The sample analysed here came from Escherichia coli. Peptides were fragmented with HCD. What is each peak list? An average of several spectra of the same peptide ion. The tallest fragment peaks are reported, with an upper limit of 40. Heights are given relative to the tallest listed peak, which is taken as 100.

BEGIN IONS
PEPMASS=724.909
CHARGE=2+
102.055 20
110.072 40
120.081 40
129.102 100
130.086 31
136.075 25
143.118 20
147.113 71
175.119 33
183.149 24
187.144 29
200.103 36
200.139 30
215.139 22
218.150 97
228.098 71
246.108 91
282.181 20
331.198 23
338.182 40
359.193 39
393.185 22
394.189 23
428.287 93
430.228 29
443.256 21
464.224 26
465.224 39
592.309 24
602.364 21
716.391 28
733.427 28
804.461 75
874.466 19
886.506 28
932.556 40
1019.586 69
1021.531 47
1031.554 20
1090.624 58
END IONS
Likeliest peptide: SSALASKATGFPIAK, probability 0.99
Modified residues: none
Elemental formula: C65H109N17O20
Monoisotopic mass: 1447.8035 Da
Bond coverage: 10 of 14
Organism: Escherichia coli
Order taken from the database: S1-A3, T9-G10, P12-I13
What each peak is:
129.10 y1-18
218.15 y2
428.29 y4
246.11 b3
804.46 y8
228.10 b3-18
147.11 y1
1019.59 y10
1090.62 y11
1021.53 b11
120.08 imm(F)
932.56 y9
359.19 b4
130.09 y1-17
200.14 y2-18
430.23 b5
716.39 b8
733.43 y7
331.20 a4
602.36 y12(2+)
282.18 PIA internal
874.47 b10